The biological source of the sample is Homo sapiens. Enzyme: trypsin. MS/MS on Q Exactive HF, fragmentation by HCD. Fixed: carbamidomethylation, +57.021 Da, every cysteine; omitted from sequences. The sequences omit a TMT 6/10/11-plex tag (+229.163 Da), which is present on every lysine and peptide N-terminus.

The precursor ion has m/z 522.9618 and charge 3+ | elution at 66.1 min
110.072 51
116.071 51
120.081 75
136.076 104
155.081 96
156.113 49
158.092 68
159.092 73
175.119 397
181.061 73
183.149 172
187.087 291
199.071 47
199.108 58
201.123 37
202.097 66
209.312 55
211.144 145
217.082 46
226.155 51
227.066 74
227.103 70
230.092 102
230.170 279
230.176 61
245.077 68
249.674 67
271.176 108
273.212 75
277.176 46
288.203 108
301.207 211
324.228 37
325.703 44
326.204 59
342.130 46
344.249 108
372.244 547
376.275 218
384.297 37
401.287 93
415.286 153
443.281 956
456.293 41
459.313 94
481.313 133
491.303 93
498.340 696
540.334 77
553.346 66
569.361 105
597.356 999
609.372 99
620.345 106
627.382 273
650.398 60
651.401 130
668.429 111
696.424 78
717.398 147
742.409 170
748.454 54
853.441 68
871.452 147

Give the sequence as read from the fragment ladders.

The uncharged mass of the precursor at m/z 522.9618 (3+) is 1565.864 Da.

y ladder as read from the C-terminus, with water plus a proton (19.018) as the base:
y1 175.119: +156.101 = R
y2 288.203: +113.084 = L/I
y3 401.287: +113.084 = L/I
y4 498.340: +97.053 = P
y5 627.382: +129.042 = E
y6 742.409: +115.027 = D
y7 871.452: +129.043 = E
From the last y ion to the whole peptide (MH+): 695.42 = a stretch that the mass alone does not identify

Stepping through the b ions from the N-terminus, beginning from a proton (1.007):
b1 301.207: +300.200 = A with the terminal +229.16
b2 372.244: +71.037 = A
b3 443.281: +71.037 = A
b4 540.334: +97.053 = P
b5 597.356: +57.022 = G
b6 696.424: +99.068 = V

Match = AAAPGVEDEPLLR, mass (calc.) = 1565.862 Da. Telling L from I takes more than these masses.

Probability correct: 99%
Matched peaks: b5 (597.356), b3 (443.281), y4 (498.340), b2 (372.244), y1 (175.119), whole tag (230.170), y5 (627.382), b1 (301.207), int(PL-CO) (183.149), y6 (742.409), a3 (415.286), y7 (871.452), int(PL) (211.144), y4-NH3 (481.313), a6 (668.429), a2 (344.249), y2-NH3 (271.176), y2 (288.203), a5 (569.361), y5-H2O (609.372), int(PG) (155.081), y3 (401.287), b6 (696.424), b4 (540.334), a1 (273.212), int(ED-H2O) (227.066), int(EP) (227.103), int(ED) (245.077), y7-H2O (853.441), y1-NH3 (158.092), y4^2+ (249.674), int(EP-CO) (199.108), int(DEP) (342.130), int(ED-CO) (217.082), int(PLL) (324.228)